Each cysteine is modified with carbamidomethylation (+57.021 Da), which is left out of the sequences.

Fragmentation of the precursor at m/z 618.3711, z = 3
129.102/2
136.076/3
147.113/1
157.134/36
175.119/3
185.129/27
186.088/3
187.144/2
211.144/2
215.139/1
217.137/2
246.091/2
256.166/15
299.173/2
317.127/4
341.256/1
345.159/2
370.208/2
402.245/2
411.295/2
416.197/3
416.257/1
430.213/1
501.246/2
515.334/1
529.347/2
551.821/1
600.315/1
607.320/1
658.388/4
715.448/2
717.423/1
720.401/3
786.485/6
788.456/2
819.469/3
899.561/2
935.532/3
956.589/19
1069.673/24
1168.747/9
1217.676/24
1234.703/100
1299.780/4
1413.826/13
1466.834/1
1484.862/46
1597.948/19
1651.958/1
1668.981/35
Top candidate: ALAIANMVLGLKEIQIR (prob. 99%)
PTMs: none
Chemical formula: C83H149N23O22S
Error: -2.9 ppm
Intensity explained: 63%
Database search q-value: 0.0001
Neutral mass: 1852.091 Da
Stretches of unproven order: A1-L2, I14-I16
Ions assigned: 175.119 y1 | 529.347 y4 | 658.388 y5 | 786.485 y6 | 899.561 y7 | 956.589 y8 | 1069.673 y9 | 1168.747 y10 | 1299.780 y11 | 1413.826 y12 | 1484.862 y13 | 1597.948 y14 | 1668.981 y15 | 185.129 b2 | 256.166 b3 | 1651.958 y15-NH3 | 157.134 a2 | 186.088 int AN | 246.091 int NM | 299.173 int IAN | 317.127 int ANM | 345.159 int NMV | 370.208 int AIAN | 416.197 int ANMV | 430.213 int IANM

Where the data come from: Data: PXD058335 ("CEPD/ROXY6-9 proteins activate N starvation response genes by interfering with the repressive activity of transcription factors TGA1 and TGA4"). The analysed material came from Arabidopsis thaliana. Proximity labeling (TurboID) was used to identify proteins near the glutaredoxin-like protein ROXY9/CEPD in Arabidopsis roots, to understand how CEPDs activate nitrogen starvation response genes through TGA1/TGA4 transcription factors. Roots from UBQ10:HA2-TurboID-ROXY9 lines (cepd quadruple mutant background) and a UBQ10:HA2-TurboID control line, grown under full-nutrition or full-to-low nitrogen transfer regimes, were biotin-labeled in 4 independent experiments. Conditions of this sample: strain: Col-0; material: root; treatment: biotin 150 µM, 1 h; extract: streptavidin pull-down of biotinylated proteins. The digesting enzyme was trypsin. The peptides were measured on Q Exactive HF. Fragment m/z values are singly charged equivalents where a charge could be assigned, and as recorded otherwise.